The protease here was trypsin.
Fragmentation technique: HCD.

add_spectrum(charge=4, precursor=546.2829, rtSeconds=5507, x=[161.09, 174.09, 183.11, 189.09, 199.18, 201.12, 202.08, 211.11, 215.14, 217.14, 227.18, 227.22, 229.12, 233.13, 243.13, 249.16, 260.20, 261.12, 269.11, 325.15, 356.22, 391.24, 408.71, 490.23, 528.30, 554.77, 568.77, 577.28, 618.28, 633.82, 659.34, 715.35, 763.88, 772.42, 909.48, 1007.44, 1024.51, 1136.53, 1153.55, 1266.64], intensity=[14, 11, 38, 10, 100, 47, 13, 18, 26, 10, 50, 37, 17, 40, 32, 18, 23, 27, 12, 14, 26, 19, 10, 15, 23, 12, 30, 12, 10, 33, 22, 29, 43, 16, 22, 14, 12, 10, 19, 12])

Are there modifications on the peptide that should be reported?
None.

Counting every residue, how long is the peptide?
18 residues.

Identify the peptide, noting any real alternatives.
1. LLEVNSPYLEDHLMHMIK: 0.99

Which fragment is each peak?
174.09 (NS-CO internal), 199.18 (a_2), 201.12 (EV-CO internal), 202.08 (NS internal), 211.11 (EV-H2O internal), 215.14 (LE-CO internal), 227.18 (b_2), 229.12 (EV internal), 233.13 (PY-CO internal), 243.13 (LE internal), 260.20 (y_2), 261.12 (PY internal), 269.11 (MH internal), 356.22 (b_3), 391.24 (y_3), 528.30 (y_4), 568.77 (y_9-NH3++), 577.28 (y_9++), 618.28 (PYLED internal), 633.82 (y_10++), 659.34 (y_5), 715.35 (y_11++), 763.88 (y_12++), 772.42 (y_6), 909.48 (y_7), 1024.51 (y_8), 1136.53 (y_9-NH3), 1153.55 (y_9), 1266.64 (y_10)